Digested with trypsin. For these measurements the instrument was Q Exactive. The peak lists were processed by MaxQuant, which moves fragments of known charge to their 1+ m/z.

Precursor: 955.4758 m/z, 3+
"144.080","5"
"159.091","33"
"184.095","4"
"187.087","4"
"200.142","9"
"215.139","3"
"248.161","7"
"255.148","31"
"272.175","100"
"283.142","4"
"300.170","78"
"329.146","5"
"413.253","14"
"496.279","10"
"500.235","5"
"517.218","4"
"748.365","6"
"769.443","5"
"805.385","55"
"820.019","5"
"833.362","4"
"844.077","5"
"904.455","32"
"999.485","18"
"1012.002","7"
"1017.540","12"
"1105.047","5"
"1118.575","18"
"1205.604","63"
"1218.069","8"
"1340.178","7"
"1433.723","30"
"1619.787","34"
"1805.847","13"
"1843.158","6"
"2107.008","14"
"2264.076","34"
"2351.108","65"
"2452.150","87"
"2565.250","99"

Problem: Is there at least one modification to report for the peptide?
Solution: Yes, the peptide is modified: succinylation on K14.

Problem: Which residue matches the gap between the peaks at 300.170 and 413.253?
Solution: The observed gap, 113.083, agrees with the residue mass of leucine or isoleucine (L/I), 113.084.

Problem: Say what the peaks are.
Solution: y2 (248.161); y4 (496.279); y6 (748.365); y7 (805.385); y8 (904.455); y9 (1017.540); y10 (1118.575); y11 (1205.604); y12 (1433.723); y13 (1619.787); y20 (2264.076); y21 (2351.108); y22 (2452.150); y23 (2565.250); b2 (300.170); b3 (413.253); y22-NH3(2+) (1218.069); a2 (272.175); int LT (215.139); imm W (159.091)

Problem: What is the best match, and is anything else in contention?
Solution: WLLTSGTTEANAWK(succ)STLVGHDTFTK
Certainty: 0.90

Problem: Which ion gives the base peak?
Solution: Ion: a2. m/z: 272.175. Corresponds to the first 2 residues (WL), charge 1+, minus CO.

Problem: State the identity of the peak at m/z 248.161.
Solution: m/z 248.161: y2, the last 2 residues (TK), charge 1+.

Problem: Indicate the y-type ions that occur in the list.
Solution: y2, y4, y6, y7, y8, y9, y10, y11, y12, y13, y20, y21, y22 and y23.

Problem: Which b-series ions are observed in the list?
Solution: b2 and b3.